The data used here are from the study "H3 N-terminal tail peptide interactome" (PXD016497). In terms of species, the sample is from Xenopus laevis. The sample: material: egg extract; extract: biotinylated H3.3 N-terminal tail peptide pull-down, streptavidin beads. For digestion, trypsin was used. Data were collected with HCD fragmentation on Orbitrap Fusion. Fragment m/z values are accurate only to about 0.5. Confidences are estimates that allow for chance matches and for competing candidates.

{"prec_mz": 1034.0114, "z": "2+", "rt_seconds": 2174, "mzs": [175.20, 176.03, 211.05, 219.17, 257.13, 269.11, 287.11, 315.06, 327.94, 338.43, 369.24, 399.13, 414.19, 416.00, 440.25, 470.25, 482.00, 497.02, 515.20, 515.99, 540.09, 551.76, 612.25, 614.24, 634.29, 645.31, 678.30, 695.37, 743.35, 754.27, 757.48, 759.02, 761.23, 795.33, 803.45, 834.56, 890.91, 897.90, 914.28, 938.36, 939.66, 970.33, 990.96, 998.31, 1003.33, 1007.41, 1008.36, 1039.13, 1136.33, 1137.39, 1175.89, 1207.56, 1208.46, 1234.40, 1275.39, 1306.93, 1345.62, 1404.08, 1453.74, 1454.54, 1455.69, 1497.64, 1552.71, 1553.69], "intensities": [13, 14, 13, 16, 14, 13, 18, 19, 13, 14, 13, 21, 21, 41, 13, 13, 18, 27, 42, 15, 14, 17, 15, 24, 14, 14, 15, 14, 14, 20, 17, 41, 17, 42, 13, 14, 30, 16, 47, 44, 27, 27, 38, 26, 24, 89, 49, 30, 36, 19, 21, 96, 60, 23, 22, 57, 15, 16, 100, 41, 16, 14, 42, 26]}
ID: TGQEVVFVAEPDNKNTYR
P(correct): 99%
Other contenders: none found
PTMs: none; Calculated monoisotopic mass: 2066.0069 Da; Mass error: +0.7 ppm; Matched intensity: 47%; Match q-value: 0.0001; Neutral mass: 2066.008 Da
Annotation: 175.20: y1 | 795.33: y6 | 1007.41: y8 | 1136.33: y9 | 1207.56: y10 | 1453.74: y12 | 1552.71: y13 | 890.91: y15(2+) | 287.11: b3 | 416.00: b4 | 515.20: b5 | 614.24: b6 | 761.23: b7 | 269.11: b3-18 | 399.13: b4-17 | 743.35: b7-18 | 1497.64: b14-17 | 1008.36: y8 M+1 | 1137.39: y9 M+1 | 1208.46: y10 M+1 | 1553.69: y13 M+1